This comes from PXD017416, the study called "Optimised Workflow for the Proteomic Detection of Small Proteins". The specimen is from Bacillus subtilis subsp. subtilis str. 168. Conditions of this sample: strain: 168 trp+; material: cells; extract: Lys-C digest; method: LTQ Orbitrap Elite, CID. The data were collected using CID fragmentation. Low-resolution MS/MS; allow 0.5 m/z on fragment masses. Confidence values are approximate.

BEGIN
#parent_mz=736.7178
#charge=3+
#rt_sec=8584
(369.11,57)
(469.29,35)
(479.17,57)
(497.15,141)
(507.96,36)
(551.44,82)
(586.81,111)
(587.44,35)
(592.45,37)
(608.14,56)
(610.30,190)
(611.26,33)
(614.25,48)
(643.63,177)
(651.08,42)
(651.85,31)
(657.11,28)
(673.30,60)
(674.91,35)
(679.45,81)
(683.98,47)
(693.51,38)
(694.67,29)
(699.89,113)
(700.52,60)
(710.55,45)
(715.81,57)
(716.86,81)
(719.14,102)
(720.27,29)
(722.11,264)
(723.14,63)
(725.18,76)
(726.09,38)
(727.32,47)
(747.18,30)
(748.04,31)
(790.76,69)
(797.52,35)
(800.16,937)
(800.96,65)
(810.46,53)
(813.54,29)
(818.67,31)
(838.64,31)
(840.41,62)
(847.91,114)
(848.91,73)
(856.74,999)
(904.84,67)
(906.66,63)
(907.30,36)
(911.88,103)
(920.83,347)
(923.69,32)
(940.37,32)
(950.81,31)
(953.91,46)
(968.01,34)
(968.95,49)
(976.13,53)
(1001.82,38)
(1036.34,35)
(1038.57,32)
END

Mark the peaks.
m/z 369.11: b4
m/z 469.29: y4
m/z 497.15: b5
m/z 551.44: y9++
m/z 586.81: y10++
m/z 610.30: b6
m/z 611.26: b6 13C
m/z 643.63: y11++
m/z 699.89: y12++ or y19+++
m/z 800.16: y14++
m/z 810.46: b8
m/z 847.91: y15-H2O++ or y15-NH3++
m/z 856.74: y15++
m/z 911.88: y16-H2O++ or y16-NH3++
m/z 920.83: y16++

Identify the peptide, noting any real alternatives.
  (pyro)-QGAEQIEAILASFRQNPPQK, 0.99

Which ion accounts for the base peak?
The ion y15++ accounts for m/z 856.74: the last 15 residues (IEAILASFRQNPPQK), charge 2+.

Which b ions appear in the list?
b4, b5, b6 and b8.

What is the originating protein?
Phosphoglucomutase (pgcA, P18159), residues 467 to 486.